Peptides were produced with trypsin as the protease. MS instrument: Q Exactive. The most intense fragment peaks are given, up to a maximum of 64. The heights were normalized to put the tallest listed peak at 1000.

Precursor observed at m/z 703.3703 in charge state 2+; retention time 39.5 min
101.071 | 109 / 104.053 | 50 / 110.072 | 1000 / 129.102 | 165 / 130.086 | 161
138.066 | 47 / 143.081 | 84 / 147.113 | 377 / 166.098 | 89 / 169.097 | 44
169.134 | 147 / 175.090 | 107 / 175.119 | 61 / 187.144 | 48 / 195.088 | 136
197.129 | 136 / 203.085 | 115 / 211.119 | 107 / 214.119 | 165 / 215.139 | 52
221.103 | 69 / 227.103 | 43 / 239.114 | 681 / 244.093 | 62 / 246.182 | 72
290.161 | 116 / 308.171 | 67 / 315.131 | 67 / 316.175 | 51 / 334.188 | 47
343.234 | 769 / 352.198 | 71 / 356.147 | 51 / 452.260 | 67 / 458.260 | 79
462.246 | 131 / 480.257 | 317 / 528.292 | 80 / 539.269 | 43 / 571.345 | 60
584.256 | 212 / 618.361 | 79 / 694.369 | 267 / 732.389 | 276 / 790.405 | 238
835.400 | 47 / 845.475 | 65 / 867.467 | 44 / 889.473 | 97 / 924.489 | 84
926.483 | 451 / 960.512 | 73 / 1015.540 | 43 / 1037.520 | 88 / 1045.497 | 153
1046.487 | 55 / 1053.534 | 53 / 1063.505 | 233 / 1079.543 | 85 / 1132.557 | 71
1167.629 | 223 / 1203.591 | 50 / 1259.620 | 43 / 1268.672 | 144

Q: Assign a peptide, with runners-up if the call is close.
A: HTLQPEELDPVK (confidence 99%)

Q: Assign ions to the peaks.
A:
101.071  immonium Q
110.072  immonium H
129.102  y1-H2O
130.086  y1-NH3
147.113  y1
169.134  int. PV-CO
187.144  int. TL-CO
197.129  int. PV
211.119  a2
215.139  int. TL
221.103  b2-H2O
227.103  int. PE
239.114  b2
246.182  y2
334.188  b3-H2O
343.234  y3
352.198  b3
356.147  int. PEE
452.260  a4
458.260  y4
462.246  b4-H2O
480.257  b4
571.345  y5
584.256  int. PEELD
694.369  parent-H2O++
835.400  b7
926.483  y8
1037.520  y9-NH3
1045.497  b9-H2O
1046.487  b9-NH3
1063.505  b9
1167.629  y10
1259.620  b11
1268.672  y11
Looks chimeric with: AAALSM(+15.99)IPTSTGAAK [z=2] - b2 143.081, b3 214.119, y8 732.389, y9 845.475, y11 1079.543